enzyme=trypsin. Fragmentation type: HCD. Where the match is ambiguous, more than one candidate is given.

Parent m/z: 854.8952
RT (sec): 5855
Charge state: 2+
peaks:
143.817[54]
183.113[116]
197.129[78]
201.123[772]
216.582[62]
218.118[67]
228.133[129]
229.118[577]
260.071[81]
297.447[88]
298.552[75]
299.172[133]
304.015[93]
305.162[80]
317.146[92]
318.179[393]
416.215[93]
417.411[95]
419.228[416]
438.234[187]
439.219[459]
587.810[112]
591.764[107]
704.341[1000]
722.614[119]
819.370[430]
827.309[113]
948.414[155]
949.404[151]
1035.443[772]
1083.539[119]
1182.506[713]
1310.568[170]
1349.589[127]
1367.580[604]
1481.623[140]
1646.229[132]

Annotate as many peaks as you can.
| m/z | ion |
|---|---|
| 318.179 | y4 |
| 419.228 | y5 +T |
| 704.341 | y8 +GPM |
| 819.370 | y9 +D |
| 948.414 | y10 +E |
| 1035.443 | y11 +S |
| 1182.506 | y12 +F |
| 591.764 | y12++ |
| 1310.568 | y14 +GA |
| 1367.580 | y15 +G |
| 229.118 | b2 +EV |
| 1349.589 | y15-H2O |
| 438.234 | b5-H2O |
| 201.123 | a2 |
| 228.133 | int IGG |
| 299.172 | int IGGA |

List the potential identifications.
EVIGGAFSEDGPMTGGGK
Match probability: 99%
Competing matches: none close

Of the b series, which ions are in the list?
b2.

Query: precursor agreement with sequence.
The error is -0.9 ppm, given a calculated m/z of 854.8960.

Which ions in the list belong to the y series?
y4, y5, y8, y9, y10, y11, y12, y14 and y15.